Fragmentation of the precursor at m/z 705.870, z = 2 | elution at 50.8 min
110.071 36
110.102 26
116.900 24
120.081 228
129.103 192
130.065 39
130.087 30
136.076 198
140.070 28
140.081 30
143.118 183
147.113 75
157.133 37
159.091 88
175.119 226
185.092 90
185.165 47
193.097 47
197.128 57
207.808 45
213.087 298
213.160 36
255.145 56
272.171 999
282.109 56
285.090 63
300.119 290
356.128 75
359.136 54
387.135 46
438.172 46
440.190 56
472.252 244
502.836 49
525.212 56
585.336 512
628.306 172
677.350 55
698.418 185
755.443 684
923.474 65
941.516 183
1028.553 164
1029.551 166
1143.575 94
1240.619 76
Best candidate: GLPDSWGIIAEPR (0.99)
PTMs: none; Formula: C64H99N17O19; Calculated monoisotopic mass: 1409.7303 Da; Share of listed intensity explained: 71%; Protein: Insulin receptor substrate 4 (IRS4, O14654); Protein's organism: Homo sapiens; Precursor neutral mass: 1409.725 Da; Stretches of unproven order: A10-E11
Matched peaks: a2 = 143.118; immonium W = 159.091; y1 = 175.119; int. PD-CO = 185.092; int. PD = 213.087; y2-NH3 = 255.145; y2 = 272.171; int. PDS-H2O = 282.109; int. PDS = 300.119; y4 = 472.252; y5 = 585.336; y12 2+ = 677.350; y6 = 698.418; y7 = 755.443; y8 = 941.516; y9 = 1028.553; y9 M+1 = 1029.551; y10 = 1143.575; y11 = 1240.619

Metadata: The analysed material came from Homo sapiens. The peptide ions were fragmented by HCD.